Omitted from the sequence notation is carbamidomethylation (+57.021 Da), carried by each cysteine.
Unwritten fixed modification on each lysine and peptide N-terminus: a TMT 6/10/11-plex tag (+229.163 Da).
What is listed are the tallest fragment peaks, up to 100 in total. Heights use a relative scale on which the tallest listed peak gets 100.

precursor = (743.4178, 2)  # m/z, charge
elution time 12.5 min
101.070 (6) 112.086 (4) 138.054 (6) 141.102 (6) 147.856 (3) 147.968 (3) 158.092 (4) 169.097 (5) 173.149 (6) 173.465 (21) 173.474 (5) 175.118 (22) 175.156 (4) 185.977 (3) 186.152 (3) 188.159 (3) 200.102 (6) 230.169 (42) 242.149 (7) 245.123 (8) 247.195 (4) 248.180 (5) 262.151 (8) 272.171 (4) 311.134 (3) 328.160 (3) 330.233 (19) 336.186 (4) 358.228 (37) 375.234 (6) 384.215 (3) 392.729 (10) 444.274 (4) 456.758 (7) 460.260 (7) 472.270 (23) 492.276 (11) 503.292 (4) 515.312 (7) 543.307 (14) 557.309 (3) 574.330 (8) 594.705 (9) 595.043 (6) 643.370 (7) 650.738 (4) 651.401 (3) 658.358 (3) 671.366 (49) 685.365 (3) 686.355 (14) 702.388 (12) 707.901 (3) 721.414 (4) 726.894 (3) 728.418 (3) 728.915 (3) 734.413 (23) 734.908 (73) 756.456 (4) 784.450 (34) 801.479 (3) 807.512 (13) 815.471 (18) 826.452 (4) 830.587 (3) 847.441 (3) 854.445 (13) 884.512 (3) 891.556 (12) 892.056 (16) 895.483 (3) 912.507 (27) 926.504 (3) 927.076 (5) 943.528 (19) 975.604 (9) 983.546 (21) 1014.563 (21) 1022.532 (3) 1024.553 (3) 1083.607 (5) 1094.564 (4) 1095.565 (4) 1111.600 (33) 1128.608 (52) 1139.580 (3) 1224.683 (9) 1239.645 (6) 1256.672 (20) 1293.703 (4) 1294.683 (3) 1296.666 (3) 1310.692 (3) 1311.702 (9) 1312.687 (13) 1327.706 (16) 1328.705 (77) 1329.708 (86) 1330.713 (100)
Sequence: QNAQLQAQISR, 99%
Mods: only the fixed ones
Elemental formula: C59[13C]4H109N20[15N]O20
Monoisotopic mass: 1484.8262 Da
Precursor error: -3.5 ppm
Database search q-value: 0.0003
Protein match: M protein repeat protein (CTHT_0066770, G0SGL6)
Location: 227-237
Residues the ladder does not order: none
Fragment matches: 101.070 -> Imm-Q, 112.086 -> Imm-R-NH3, 158.092 -> y1-NH3, 175.118 -> y1, 200.102 -> AQ internal, 230.169 -> intact tag, 242.149 -> QL internal, 245.123 -> y2-NH3, 262.151 -> y2, 328.160 -> QAQ internal, 330.233 -> a1, 358.228 -> b1, 375.234 -> y3, 444.274 -> a2, 472.270 -> b2, 503.292 -> y4, 515.312 -> a3, 543.307 -> b3, 574.330 -> y5, 643.370 -> a4, 671.366 -> b4, 685.365 -> y6-NH3, 702.388 -> y6, 734.413 -> parent-H2O++, 734.908 -> parent-NH3++, 756.456 -> a5, 784.450 -> b5, 815.471 -> y7, 884.512 -> a6, 895.483 -> b6-NH3, 912.507 -> b6, 926.504 -> y8-NH3, 943.528 -> y8, 983.546 -> b7, 1014.563 -> y9, 1083.607 -> a8, 1111.600 -> b8, 1128.608 -> y10, 1224.683 -> b9, 1293.703 -> b10-H2O, 1294.683 -> b10-NH3

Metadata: This one is from Thermochaetoides thermophila. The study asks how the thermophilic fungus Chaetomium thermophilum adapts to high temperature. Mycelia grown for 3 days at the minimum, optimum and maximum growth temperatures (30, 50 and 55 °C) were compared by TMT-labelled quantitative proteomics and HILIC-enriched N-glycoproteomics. Sample details: strain: CGMCC 3.17990; material: mycelium; medium: CCM medium; time: 3 days growth; temperature: 30, 50 and 55 °C mixed in one TMT set; fraction: 12. Peptides were produced with trypsin as the protease. Precursors were fragmented using HCD; instrument: Q Exactive Plus.